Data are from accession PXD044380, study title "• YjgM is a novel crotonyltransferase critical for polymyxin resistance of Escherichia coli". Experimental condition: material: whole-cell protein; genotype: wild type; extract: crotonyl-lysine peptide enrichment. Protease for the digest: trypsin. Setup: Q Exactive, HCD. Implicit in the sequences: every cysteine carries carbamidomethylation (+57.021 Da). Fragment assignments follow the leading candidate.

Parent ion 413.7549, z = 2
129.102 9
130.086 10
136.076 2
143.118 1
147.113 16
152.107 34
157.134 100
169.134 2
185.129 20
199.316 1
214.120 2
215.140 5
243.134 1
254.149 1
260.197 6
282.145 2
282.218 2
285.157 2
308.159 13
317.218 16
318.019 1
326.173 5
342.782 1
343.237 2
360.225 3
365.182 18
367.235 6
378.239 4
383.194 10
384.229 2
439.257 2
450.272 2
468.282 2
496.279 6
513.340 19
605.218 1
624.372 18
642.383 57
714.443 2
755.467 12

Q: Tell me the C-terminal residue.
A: Lysine, symbol K.

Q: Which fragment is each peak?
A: 147.113 y1 +K, 260.197 y2 +I, 317.218 y3 +G, 513.340 y4 +K[Crotonyl], 642.383 y5 +E, 755.467 y6 +L, 378.239 y6 2+, 185.129 b2 +AL, 129.102 y1-H2O, 130.086 y1-NH3, 624.372 y5-H2O, 157.134 a2, 215.140 internal-LE-CO, 243.134 internal-LE, 254.149 internal-K[Crotonyl]G, 308.159 internal-EK[Crotonyl]-H2O, 326.173 internal-EK[Crotonyl], 365.182 internal-EK[Crotonyl]G-H2O, 367.235 internal-K[Crotonyl]GI, 383.194 internal-EK[Crotonyl]G, 439.257 internal-LEK[Crotonyl], 496.279 internal-LEK[Crotonyl]G

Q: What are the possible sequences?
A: ALEK[Crotonyl]GIK
How sure: confident, 99%

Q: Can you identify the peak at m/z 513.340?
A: That's y4 at m/z 513.340, in other words the last 4 residues (KGIK), charge 1+.